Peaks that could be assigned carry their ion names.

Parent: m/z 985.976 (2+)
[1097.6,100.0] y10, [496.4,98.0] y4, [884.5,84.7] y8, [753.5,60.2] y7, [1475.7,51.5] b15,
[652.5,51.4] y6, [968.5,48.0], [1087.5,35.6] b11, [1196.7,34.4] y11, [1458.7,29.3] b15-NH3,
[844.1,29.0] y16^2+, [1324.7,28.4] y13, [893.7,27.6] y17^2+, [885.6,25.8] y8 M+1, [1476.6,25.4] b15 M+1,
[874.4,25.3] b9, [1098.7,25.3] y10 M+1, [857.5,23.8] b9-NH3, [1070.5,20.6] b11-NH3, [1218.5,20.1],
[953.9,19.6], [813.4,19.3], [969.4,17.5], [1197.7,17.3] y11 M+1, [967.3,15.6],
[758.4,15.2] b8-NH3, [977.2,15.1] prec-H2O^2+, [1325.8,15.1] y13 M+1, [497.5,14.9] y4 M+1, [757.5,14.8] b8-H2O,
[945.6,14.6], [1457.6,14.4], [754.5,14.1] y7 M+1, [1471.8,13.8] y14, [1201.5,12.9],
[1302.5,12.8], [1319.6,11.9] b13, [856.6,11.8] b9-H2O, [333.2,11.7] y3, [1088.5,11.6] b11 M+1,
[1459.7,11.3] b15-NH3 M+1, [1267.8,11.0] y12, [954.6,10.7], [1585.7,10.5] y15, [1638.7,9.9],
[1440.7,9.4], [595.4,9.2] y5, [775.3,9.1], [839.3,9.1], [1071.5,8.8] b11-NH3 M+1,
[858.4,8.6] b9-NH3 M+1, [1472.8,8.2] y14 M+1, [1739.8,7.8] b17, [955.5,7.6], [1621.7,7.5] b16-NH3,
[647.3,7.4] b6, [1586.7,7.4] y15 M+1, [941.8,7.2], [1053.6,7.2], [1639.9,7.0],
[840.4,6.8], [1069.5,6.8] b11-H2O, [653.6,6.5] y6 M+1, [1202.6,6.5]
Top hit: GQVTNM(+15.99)GAVNVMTGVYTGR (confidence 99%)
Molecular formula: C81H135N25O28S2
Calculated mass: 1969.9350 Da
Share of listed intensity explained: 79%
Backbone bonds with an ion: 15 of 18
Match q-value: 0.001
Source protein: Phosphoenolpyruvate carboxykinase (ATP) (pckA, Q8A414)
Location: 41-59
Species: Bacteroides thetaiotaomicron
Observed mass: 1969.937 Da
Order not shown by the fragments: G1-Q2, N10-V11, G18-R19

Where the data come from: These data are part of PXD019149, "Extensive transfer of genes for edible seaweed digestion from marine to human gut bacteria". Taxonomy: Bacteroides thetaiotaomicron. Sample conditions: strain: 3731. Protein digestion was performed with trypsin. Run on LTQ Orbitrap Classic. MS2 resolution: low (0.5 m/z tolerance).